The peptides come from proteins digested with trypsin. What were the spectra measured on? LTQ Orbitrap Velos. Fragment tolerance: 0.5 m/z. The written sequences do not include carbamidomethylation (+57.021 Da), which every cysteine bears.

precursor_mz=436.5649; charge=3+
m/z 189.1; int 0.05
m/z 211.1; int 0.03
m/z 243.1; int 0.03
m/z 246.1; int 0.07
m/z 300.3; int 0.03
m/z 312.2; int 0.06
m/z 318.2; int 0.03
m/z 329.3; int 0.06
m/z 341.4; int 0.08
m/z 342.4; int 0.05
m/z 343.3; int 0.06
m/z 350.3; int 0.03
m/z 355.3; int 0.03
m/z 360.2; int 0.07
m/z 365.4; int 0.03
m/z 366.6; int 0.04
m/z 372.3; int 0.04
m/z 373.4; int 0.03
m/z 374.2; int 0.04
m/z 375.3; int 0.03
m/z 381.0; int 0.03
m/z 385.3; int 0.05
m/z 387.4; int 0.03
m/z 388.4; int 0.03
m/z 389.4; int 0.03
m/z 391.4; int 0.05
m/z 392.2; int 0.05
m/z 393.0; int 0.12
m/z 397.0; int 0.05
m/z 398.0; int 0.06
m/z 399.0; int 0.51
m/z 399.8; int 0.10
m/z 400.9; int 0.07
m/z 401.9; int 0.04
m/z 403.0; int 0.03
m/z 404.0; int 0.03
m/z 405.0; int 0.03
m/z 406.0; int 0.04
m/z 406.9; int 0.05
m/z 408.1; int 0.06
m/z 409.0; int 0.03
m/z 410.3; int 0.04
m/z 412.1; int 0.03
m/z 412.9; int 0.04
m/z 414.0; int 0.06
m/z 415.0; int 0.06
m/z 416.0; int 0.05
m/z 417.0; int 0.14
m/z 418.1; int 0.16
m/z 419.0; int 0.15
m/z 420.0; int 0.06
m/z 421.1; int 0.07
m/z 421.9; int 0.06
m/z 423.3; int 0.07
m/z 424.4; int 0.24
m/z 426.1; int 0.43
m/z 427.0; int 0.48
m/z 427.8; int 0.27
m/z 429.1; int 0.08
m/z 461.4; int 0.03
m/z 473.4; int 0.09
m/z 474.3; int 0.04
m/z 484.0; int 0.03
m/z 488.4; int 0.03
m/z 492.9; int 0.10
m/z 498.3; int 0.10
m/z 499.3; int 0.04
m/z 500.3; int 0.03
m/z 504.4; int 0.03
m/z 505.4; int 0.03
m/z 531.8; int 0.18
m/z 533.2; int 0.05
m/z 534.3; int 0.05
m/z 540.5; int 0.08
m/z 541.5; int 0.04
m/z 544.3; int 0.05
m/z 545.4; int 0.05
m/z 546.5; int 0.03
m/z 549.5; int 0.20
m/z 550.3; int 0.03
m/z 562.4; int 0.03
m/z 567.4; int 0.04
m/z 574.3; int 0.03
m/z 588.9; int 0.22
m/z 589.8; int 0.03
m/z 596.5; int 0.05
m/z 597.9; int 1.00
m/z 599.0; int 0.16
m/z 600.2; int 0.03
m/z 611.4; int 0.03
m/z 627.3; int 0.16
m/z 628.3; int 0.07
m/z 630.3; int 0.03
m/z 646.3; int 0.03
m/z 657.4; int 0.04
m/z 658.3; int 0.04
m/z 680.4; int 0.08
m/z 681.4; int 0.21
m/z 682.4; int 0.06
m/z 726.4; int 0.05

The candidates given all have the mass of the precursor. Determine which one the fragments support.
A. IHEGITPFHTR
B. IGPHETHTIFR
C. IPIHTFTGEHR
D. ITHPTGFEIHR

Option: C; peptide: IPIHTFTGEHR. Number of matched b and y ions: 7 for A, 6 for B, 15 for C and 5 for D.

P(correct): 99%
Peak assignments: b2 = 211.1; y2 = 312.2; y10+++ = 399.0; y7++ = 424.4; b4 = 461.4; y8++ = 492.9; y4 = 498.3; y4 isotope = 499.3; y9++ = 549.5; b5 = 562.4; y10-H2O++ = 588.9; y10++ = 597.9